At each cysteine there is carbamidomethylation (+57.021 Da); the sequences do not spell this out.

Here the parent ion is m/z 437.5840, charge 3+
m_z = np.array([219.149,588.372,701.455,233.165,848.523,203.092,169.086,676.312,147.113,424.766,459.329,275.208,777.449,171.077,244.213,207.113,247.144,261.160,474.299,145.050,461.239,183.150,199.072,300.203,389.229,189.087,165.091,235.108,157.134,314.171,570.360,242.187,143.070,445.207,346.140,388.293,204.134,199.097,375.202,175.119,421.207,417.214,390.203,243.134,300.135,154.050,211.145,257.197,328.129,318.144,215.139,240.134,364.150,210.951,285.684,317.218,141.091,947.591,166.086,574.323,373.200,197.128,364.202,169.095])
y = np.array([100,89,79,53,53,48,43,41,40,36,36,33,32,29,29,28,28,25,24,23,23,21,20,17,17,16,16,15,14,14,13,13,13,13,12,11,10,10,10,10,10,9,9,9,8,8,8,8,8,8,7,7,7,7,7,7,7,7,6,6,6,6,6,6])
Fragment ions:
* 147.11 = y1 +K
* 275.21 = y2 +K
* 388.29 = y3 +I
* 459.33 = y4 +A
* 588.37 = y5 +E
* 701.46 = y6 +L
* 848.52 = y7 +F
* 424.77 = y7++
* 947.59 = y8 +V
* 474.30 = y8++
* 364.15 = b3 +ESF
* 257.20 = y2-H2O
* 570.36 = y5-H2O
* 285.68 = y5-H2O++
* 199.07 = b2-H2O
* 346.14 = b3-H2O
* 445.21 = b4-H2O
* 189.09 = a2
* 314.17 = internal LEA
* 390.20 = internal FLE
* 461.24 = internal FLEA
Putative peptide: ESFVFLEAIKK
Estimated confidence: almost certain, 99%
Mods: none; Chemical formula: C63H99N13O17; Error: +1.5 ppm; Share of listed intensity explained: 41%; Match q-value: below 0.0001; Species: Entamoeba histolytica; Measured neutral mass: 1309.730 Da

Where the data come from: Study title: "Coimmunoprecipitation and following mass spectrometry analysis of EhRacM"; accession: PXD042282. Source species: Entamoeba histolytica HM-1:IMSS. Experimental condition: strain: HM-1:IMSS; material: trophozoites; genotype: HA-EhRacM overexpression; treatment: DSP crosslinking; medium: BIS medium; extract: anti-HA co-immunoprecipitation eluate. Proteolytic enzyme: trypsin. Mass spectrometer: Orbitrap Fusion Lumos.